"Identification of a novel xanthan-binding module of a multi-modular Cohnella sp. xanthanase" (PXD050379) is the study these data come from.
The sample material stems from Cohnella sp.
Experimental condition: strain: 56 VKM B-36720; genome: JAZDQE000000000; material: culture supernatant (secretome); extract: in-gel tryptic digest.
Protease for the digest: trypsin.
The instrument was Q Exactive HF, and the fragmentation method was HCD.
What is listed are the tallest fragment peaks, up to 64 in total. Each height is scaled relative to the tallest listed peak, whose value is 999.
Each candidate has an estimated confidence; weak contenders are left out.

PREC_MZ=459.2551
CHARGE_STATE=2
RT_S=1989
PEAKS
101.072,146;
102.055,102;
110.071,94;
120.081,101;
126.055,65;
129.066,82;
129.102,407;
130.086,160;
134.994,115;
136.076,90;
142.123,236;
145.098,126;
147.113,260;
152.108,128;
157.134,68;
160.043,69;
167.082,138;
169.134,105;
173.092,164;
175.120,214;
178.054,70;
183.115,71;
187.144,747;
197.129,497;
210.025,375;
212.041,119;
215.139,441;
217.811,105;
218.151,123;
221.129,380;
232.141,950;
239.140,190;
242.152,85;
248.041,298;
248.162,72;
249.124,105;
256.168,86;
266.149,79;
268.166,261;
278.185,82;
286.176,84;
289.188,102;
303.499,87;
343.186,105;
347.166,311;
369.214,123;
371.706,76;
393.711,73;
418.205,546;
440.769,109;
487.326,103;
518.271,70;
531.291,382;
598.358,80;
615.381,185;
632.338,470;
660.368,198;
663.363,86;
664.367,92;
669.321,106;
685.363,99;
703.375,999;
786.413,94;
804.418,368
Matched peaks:
  175.12 y1+
  232.14 y2+
  347.17 y3+
  418.21 y4+
  531.29 y5+
  266.15 y5++
  632.34 y6+
  703.38 y7+
  804.42 y8+
  215.14 b2+
  286.18 b3+
  685.36 y7-H2O+
  343.19 y7-H2O++
  786.41 y8-H2O+
  393.71 y8-H2O++
  197.13 b2-H2O+
  268.17 b3-H2O+
  369.21 b4-H2O+
  187.14 a2+
  145.10 int. TA-CO
  173.09 int. TA
Ranked matches:
#1 LTATLADGR 0.99
Modifications: none
Error: -2.3 ppm
Share of listed intensity explained: 55%
Bond coverage: 8 of 8
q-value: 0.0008
Protein: Stalk domain-containing protein (KB449_35745, A0ABT6TUD2)
Measured neutral mass: 916.496 Da